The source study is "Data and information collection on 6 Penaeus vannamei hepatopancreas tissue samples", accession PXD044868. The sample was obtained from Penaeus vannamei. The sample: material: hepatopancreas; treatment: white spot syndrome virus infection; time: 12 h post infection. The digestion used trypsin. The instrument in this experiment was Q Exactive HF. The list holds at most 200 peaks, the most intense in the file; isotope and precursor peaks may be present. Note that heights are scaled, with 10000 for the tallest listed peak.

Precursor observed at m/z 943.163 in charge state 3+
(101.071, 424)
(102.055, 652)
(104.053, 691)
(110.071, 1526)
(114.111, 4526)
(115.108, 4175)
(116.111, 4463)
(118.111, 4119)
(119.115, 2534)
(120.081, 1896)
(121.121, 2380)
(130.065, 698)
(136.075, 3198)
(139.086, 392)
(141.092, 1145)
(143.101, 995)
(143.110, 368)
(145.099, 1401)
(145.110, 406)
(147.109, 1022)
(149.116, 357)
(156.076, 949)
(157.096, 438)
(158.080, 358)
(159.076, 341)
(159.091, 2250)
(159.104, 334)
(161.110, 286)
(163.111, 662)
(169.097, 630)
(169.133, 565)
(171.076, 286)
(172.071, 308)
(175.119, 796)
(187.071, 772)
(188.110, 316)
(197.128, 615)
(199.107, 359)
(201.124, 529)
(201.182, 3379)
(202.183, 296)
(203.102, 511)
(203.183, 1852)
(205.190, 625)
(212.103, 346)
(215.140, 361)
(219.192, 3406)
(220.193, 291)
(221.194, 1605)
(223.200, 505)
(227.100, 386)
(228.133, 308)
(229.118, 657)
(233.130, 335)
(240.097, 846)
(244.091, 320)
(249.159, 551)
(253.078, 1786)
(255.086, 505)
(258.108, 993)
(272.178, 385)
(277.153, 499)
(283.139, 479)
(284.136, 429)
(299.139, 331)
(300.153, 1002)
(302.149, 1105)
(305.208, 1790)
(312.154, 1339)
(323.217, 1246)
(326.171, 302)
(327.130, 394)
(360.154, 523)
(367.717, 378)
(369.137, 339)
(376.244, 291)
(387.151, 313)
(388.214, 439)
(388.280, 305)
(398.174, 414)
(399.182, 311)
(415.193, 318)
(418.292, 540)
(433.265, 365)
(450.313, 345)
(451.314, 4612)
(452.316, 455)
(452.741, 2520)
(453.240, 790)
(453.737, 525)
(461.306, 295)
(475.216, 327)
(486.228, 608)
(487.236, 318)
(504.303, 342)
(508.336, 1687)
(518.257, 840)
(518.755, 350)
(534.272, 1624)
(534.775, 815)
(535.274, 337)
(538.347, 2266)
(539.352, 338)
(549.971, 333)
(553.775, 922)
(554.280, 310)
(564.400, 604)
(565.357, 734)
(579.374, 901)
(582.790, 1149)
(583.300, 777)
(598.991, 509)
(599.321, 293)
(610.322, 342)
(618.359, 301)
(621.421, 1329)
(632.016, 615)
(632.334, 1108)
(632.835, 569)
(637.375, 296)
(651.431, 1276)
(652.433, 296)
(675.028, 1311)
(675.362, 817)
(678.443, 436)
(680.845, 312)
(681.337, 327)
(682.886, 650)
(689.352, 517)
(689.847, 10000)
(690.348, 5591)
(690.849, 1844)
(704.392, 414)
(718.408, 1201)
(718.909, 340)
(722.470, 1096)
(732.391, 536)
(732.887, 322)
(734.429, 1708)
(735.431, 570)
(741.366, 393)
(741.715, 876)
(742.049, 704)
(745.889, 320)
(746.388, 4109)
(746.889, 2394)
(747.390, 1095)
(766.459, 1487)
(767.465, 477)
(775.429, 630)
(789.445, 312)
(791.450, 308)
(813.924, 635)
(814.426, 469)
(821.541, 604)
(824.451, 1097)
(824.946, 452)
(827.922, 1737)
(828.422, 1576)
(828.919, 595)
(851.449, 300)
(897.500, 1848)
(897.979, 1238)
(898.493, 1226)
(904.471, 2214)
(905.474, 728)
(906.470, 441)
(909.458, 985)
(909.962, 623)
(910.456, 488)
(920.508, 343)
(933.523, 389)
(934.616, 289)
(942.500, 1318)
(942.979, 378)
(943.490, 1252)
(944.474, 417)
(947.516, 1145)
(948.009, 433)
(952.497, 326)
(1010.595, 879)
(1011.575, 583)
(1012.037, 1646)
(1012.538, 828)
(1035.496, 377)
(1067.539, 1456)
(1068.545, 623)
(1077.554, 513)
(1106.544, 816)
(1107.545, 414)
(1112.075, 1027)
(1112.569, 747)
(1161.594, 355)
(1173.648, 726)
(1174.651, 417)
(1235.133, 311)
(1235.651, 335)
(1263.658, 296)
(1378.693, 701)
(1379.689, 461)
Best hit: [iTRAQ8plex]-RQAEDYPVDLYYLMDLSK[iTRAQ8plex] [near certain, 99%]
Modified residues: an iTRAQ 8-plex tag on the N-terminus and an iTRAQ 8-plex tag on K18
Monoisotopic mass: 2826.4723 Da
Explained intensity: 48%
Species: Penaeus vannamei
Neutral mass: 2826.467 Da
Cleavage: one end was not made by the enzyme
Annotation:
| m/z | ion |
|---|---|
| 689.847 | b9++ |
| 690.348 | b9++ 13C |
| 451.314 | y1 |
| 114.111 | reporter ion |
| 116.111 | reporter ion |
| 115.108 | reporter ion |
| 118.111 | reporter ion |
| 746.388 | b10++ |
| 136.075 | immonium Y |
| 119.115 | reporter ion |
| 452.741 | b5++ |
| 746.889 | b10++ 13C |
| 121.121 | reporter ion |
| 538.347 | y2 |
| 904.471 | b5 |
| 897.500 | y5 |
| 690.849 | b9++ 13C2 |
| 827.922 | b11++ |
| 534.272 | b6++ |
| 828.422 | b11++ 13C |
| 766.459 | y4 |
| 1067.539 | b6 |
| 312.154 | PVD internal |
| 651.431 | y3 |
| 582.790 | b7++ |
| 632.334 | b8++ |
| 747.390 | b10++ 13C2 |
| 909.458 | b12++ |
| 1010.595 | y6 |
| 534.775 | b6++ 13C |
| 453.240 | b5++ 13C |
| 905.474 | b5 13C |
| 1173.648 | y7 |
| 1378.693 | b9 |
| 104.053 | immonium M |
| 102.055 | immonium E |
| 1068.545 | b6 13C |
| 909.962 | b12++ 13C |
| 828.919 | b11++ 13C2 |
| 632.835 | b8++ 13C |
| 453.737 | b5++ 13C2 |
| 910.456 | b12++ 13C2 |
| 767.465 | y4 13C |
| 1379.689 | b9 13C |
| 452.316 | y1 13C |
| 906.470 | b5 13C2 |
| 101.071 | immonium Q |
| 1174.651 | y7 13C |
| 539.352 | y2 13C |
| 535.274 | b6++ 13C2 |
| 475.216 | DYPV internal |
| 681.337 | b9-NH3++ |
| 789.445 | b4 |
| 680.845 | b9-H2O++ |
| 652.433 | y3 13C |
| 1263.658 | b8 |
| 461.306 | b1 |